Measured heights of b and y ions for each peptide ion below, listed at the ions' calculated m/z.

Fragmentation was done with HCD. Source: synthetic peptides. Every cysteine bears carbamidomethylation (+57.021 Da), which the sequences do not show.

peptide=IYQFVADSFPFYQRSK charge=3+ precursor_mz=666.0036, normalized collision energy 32
147.113 189 y1
234.145 35 y2
277.155 319 b2
390.246 70 y3
405.213 269 b3
463.248 475 y7(2+)
518.305 120 y4
536.782 72 y8(2+)
552.282 74 b4
580.298 196 y9(2+)
637.812 119 y10(2+)
673.330 426 y11(2+)
681.368 184 y5
722.865 304 y12(2+)
796.399 491 y13(2+)
828.436 175 y6
860.428 258 y14(2+)
925.489 999 y7
941.960 178 y15(2+)
1072.557 160 y8
1159.589 203 y9
1274.616 118 y10
1345.654 204 y11
1444.722 94 y12

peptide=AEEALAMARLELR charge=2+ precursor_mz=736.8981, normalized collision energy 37
175.119 999 y1
201.087 462 b2
288.203 813 y2
330.130 326 b3
401.167 245 b4
530.330 104 y4
572.337 247 y10(2+)
636.858 157 y11(2+)
1185.593 465 b11
1298.677 92 b12

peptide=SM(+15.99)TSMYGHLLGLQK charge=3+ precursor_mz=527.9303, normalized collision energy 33
147.113 520 y1
235.075 807 b2
275.171 223 y2
336.122 150 b3
388.255 76 y3
404.756 264 y7(2+)
433.266 235 y8(2+)
445.277 611 y4
456.173 30 b8(2+)
514.798 543 y9(2+)
558.361 680 y5
580.318 473 y10(2+)
623.834 723 y11(2+)
671.445 594 y6
674.358 999 y12(2+)
747.876 48 y13(2+)
808.504 253 y7
865.525 517 y8
911.339 19 b8
1028.589 361 y9
1159.629 106 y10
1194.528 29 b11
1246.661 33 y11

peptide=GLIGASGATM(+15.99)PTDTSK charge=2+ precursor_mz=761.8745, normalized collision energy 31
147.113 173 y1
171.113 308 b2
234.145 140 y2
284.197 125 b3
335.193 108 y3
341.218 165 b4
412.255 104 b5
450.219 116 y4
499.287 65 b6
556.250 78 y11(2+)
627.346 104 b8
648.320 999 y6
795.355 214 y7
896.403 354 y8
967.440 137 y9
1024.462 449 y10
1111.494 670 y11
1182.531 176 y12
1239.552 509 y13

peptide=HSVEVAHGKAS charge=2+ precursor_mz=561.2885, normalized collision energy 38
106.050 68 y1
177.087 35 y2
225.098 999 b2
305.182 189 y3
324.167 146 b3
362.203 272 y4
380.690 198 b7(2+)
409.201 185 b8(2+)
453.209 258 b4
473.249 309 b9(2+)
499.262 366 y5
508.767 223 b10(2+)
552.278 472 b5
570.299 117 y6
623.315 576 b6
669.368 99 y7
760.374 98 b7
798.410 129 y8
817.395 62 b8
897.479 194 y9
984.511 279 y10

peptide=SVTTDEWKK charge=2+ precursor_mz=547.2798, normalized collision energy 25
147.113 102 y1
187.108 637 b2
275.208 44 y2
288.155 128 b3
353.182 9 y5(2+)
389.203 9 b4
403.706 17 y6(2+)
454.230 974 y7(2+)
461.287 59 y3
503.764 94 y8(2+)
504.230 20 b5
590.330 81 y4
633.273 25 b6
705.357 106 y5
806.404 226 y6
819.352 16 b7
907.452 999 y7
947.447 13 b8
1006.520 3 y8

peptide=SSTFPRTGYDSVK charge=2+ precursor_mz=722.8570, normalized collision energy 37
147.113 659 y1
175.071 95 b2
246.181 164 y2
276.119 64 b3
333.213 241 y3
423.187 14 b4
448.240 50 y4
511.767 59 y9(2+)
585.301 46 y10(2+)
635.825 45 y11(2+)
668.325 16 y6
676.341 49 b6
679.341 46 y12(2+)
769.373 38 y7
834.410 42 b8
997.474 77 b9
1022.527 343 y9
1112.501 999 b10
1199.533 454 b11
1298.601 93 b12

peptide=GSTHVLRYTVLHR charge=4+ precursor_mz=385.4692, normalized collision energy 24
145.061 106 b2
156.593 55 y2(2+)
175.119 246 y1
213.135 107 y3(2+)
251.145 57 b7(3+)
312.178 587 y2
339.182 43 b9(3+)
353.214 122 y8(3+)
372.205 163 b10(3+)
425.262 413 y3
431.923 803 y10(3+)
457.746 100 b8(2+)
465.605 999 y11(3+)
494.616 234 y12(3+)
508.270 559 b9(2+)
529.317 145 y8(2+)
557.804 203 b10(2+)
578.851 297 y9(2+)
595.320 57 b6

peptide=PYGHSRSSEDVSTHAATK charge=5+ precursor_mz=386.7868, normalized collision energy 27
147.113 174 y1
228.106 123 b4(2+)
248.160 162 y2
261.123 76 b2
264.150 243 y5(2+)
314.674 158 y6(2+)
319.198 170 y3
334.486 194 b9(3+)
349.672 70 b6(2+)
358.190 706 y7(2+)
372.828 375 b10(3+)
390.235 412 y4
407.725 134 y8(2+)
436.704 78 b8(2+)
455.204 37 b4
465.238 101 y9(2+)
492.574 53 y14(3+)
501.225 153 b9(2+)
514.231 48 b14(3+)
527.294 227 y5
537.910 39 b15(3+)
538.261 61 y15(3+)
557.268 44 y16(3+)
558.739 999 b10(2+)
561.589 37 b16(3+)
608.273 99 b11(2+)
628.341 97 y6
715.373 176 y7

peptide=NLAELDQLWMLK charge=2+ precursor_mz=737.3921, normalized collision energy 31
147.113 151 y1
228.134 999 b2
260.197 182 y2
299.171 447 b3
391.237 282 y3
428.214 168 b4
541.298 28 b5
577.317 452 y4
690.401 134 y5
784.384 17 b7
818.459 194 y6
897.468 33 b8
933.486 429 y7
1046.570 461 y8
1083.547 20 b9
1175.613 544 y9
1246.650 919 y10

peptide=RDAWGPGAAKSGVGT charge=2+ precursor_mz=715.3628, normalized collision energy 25
177.087 55 y2
272.135 223 b2
276.155 29 y3
333.177 27 y4
343.172 133 b3
370.677 27 b7(2+)
406.196 62 b8(2+)
420.209 188 y5
441.714 40 b9(2+)
505.762 28 b10(2+)
529.252 441 b4
548.304 214 y6
549.278 480 b11(2+)
577.789 411 b12(2+)
586.273 445 b5
619.341 169 y7
627.323 999 b13(2+)
655.834 395 b14(2+)
690.378 26 y8
740.347 128 b7
811.385 507 b8
844.452 119 y10
882.422 759 b9
901.474 141 y11
1010.517 432 b10
1087.553 37 y12
1097.549 50 b11
1154.570 51 b12
1158.590 117 y13

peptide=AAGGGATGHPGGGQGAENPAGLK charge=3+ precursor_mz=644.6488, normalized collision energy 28
143.081 326 b2
147.113 45 y1
200.103 85 b3
257.124 53 b4
260.197 15 y2
314.146 61 b5
317.218 36 y3
385.183 30 b6
428.730 13 y9(2+)
485.308 87 y5
486.231 13 b7
567.258 12 b15(2+)
578.291 20 y13(2+)
599.351 57 y6
626.818 192 y14(2+)
680.311 31 b9
695.347 38 y15(2+)
723.858 136 y16(2+)
728.394 73 y7
774.382 293 y17(2+)
799.431 25 y8
808.364 10 b20(2+)
809.900 111 y18(2+)
838.411 225 y19(2+)
856.452 87 y9
866.922 230 y20(2+)
895.432 999 y21(2+)
930.951 83 y22(2+)
1098.554 11 y12
1155.575 10 y13
1252.628 130 y14